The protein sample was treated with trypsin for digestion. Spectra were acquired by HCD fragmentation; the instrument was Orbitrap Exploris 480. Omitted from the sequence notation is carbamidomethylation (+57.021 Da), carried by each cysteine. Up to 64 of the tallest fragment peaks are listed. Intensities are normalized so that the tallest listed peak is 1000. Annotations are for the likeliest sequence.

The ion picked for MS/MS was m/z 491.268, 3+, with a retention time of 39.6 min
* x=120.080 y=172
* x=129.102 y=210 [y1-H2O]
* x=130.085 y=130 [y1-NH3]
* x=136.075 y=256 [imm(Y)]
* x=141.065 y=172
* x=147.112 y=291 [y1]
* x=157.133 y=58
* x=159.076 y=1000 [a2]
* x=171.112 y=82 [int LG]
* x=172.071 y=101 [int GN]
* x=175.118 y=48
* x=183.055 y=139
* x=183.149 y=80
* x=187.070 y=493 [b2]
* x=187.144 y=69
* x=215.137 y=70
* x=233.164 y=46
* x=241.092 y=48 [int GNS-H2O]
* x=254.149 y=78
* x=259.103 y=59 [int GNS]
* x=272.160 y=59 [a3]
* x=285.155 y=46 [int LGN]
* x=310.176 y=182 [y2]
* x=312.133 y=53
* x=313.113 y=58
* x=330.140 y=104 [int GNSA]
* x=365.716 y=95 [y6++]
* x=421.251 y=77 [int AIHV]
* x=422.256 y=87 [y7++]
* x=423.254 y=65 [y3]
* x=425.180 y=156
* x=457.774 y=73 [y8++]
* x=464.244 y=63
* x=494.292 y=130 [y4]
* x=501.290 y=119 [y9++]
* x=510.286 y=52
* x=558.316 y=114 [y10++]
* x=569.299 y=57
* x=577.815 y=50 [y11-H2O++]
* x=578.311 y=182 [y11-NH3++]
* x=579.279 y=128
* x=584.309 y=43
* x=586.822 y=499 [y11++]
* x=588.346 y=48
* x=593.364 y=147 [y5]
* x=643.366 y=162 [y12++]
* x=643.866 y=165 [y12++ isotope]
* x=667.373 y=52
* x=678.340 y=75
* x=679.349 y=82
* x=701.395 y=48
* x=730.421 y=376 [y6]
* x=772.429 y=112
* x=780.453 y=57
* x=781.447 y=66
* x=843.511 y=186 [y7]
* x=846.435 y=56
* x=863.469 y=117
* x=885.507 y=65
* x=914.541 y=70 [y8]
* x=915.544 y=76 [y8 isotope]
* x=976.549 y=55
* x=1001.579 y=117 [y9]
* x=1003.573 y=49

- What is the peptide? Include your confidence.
  DALGNSAIHVALYK (99%)

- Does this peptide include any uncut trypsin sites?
  None were missed.

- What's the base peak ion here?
  The peak at m/z 159.076 comes from a2, that is, the first 2 residues (DA), charge 1+, minus CO.